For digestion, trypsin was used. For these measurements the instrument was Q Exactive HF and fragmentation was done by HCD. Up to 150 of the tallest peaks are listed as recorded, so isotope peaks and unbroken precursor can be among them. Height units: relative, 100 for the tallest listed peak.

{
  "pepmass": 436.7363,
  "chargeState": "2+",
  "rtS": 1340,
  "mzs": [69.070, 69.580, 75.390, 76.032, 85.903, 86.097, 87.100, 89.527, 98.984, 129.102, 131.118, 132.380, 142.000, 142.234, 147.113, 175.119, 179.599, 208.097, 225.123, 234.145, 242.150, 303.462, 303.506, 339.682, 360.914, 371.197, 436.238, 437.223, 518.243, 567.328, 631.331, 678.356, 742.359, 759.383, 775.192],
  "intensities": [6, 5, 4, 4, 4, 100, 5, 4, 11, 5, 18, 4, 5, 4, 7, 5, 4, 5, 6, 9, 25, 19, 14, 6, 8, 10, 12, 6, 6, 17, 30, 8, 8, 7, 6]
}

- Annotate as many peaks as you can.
  147.11	y1
234.15	y2
518.24	y4
631.33	y5
759.38	y6
242.15	b2
129.10	y1-H2O
567.33	y5-CH4SO
742.36	y6-NH3
225.12	b2-NH3
86.10	immonium L/I
87.10	immonium L/I+i

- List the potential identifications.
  {"IQIM[Oxidation]HSK": "almost certain, 99%"}